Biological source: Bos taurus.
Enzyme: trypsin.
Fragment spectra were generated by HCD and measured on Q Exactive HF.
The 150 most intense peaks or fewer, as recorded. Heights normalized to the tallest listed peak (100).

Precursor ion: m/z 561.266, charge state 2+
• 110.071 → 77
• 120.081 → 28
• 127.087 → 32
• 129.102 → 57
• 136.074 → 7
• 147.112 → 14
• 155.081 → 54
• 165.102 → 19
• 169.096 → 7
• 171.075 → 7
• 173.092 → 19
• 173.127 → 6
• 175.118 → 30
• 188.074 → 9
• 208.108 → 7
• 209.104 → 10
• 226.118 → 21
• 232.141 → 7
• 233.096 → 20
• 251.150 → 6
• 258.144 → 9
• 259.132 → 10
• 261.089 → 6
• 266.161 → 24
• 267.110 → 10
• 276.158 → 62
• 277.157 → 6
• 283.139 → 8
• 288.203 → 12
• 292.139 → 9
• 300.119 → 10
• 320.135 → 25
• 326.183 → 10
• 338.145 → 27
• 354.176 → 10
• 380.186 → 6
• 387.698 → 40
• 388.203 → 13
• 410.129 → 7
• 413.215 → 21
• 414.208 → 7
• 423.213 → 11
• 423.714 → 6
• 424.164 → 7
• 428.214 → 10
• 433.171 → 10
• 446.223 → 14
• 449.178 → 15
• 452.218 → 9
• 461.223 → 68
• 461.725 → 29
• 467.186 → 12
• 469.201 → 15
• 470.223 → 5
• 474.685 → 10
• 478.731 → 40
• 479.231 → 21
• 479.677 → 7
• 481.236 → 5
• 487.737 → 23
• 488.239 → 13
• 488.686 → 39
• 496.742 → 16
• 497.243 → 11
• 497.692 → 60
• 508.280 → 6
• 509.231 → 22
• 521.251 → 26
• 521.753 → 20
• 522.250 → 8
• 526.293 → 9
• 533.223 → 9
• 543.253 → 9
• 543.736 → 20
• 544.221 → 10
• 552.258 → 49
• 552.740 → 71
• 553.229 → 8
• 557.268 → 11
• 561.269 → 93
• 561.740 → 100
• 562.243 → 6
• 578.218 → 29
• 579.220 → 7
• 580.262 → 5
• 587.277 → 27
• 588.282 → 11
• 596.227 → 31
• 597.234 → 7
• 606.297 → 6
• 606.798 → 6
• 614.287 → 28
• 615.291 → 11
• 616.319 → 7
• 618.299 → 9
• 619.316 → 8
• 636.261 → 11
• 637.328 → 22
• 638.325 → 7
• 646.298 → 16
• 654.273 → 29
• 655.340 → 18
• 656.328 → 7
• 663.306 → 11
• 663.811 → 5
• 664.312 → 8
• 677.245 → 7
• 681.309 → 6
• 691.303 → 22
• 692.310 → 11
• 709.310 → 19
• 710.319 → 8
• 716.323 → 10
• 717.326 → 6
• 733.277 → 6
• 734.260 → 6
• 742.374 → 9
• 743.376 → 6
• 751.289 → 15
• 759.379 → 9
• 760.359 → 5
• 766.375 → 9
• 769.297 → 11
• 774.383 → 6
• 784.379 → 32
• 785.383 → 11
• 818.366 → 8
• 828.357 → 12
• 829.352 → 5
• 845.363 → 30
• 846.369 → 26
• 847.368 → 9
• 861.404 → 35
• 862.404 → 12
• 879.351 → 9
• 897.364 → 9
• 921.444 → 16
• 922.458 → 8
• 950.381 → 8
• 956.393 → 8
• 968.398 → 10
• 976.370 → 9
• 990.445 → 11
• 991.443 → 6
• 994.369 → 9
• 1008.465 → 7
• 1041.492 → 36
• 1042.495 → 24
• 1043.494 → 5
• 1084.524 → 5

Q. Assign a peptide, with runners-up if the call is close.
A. EAHEEIHKE
Confidence in the match: 0.99

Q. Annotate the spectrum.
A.
y2: 276.158
y3: 413.215
y4: 526.293
y5: 655.340
y6: 784.379
y7: 921.444
y7++: 461.223
y8++: 496.742
b3: 338.145
b4: 467.186
b5: 596.227
b6: 709.310
b8++: 487.737
y2-H2O: 258.144
y2-NH3: 259.132
y4-H2O: 508.280
y5-H2O: 637.328
y6-H2O: 766.375
y7-H2O++: 452.218
b3-H2O: 320.135
b4-H2O: 449.178
b5-H2O: 578.218
b6-H2O: 691.303
b7-H2O: 828.357
b8-H2O++: 478.731
a2: 173.092
p-H2O++: 552.258
p-NH3++: 552.740
int HEEI: 509.231
H immonium: 110.071
y7++ M+1: 461.725
b8-H2O++ M+1: 479.231
b8++ M+1: 488.239
y8++ M+1: 497.243
b5-H2O M+1: 579.220
b5 M+1: 597.234
b6-H2O M+1: 692.310
b6 M+1: 710.319
y6 M+1: 785.383

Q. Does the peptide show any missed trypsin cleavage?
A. 1 missed, following K8.